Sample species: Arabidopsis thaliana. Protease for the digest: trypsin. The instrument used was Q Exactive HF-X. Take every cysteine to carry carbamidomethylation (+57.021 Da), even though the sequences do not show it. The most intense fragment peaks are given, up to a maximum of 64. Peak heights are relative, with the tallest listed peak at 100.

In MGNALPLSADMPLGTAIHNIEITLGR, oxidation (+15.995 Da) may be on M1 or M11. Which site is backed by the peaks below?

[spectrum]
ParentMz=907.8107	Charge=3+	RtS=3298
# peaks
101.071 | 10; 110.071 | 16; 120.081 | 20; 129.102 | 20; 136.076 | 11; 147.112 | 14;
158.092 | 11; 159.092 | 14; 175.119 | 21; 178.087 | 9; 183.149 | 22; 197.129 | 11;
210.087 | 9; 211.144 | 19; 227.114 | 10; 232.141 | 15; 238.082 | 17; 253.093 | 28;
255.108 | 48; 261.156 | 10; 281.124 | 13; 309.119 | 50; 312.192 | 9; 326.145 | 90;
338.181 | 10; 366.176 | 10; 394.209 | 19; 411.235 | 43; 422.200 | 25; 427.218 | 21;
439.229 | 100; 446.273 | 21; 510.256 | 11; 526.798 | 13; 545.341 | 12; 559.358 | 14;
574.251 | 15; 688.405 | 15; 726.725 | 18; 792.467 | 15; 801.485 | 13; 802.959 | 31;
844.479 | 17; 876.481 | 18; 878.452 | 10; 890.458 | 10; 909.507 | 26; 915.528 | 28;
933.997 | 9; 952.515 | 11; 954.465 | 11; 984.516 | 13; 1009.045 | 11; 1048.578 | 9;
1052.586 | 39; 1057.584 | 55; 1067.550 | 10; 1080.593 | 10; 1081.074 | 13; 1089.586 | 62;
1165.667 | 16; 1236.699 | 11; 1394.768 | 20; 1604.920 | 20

The modified residue is M11: MGNALPLSADM[Oxidation]PLGTAIHNIEITLGR. It is M11, and not M1, that fits y_16^2+ at 876.481 and y_17^2+ at 933.997.

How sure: 0.98
Peak annotations: 175.119 = y_1 | 232.141 = y_2 | 446.273 = y_4 | 559.358 = y_5 | 688.405 = y_6 | 801.485 = y_7 | 915.528 = y_8 | 1052.586 = y_9 | 526.798 = y_9^2+ | 1165.667 = y_10 | 1236.699 = y_11 | 1394.768 = y_13 | 1604.920 = y_15 | 802.959 = y_15^2+ | 876.481 = y_16^2+ | 933.997 = y_17^2+ | 158.092 = y_1-NH3 | 844.479 = y_16-CH4SO^2+ | 110.071 = imm(H)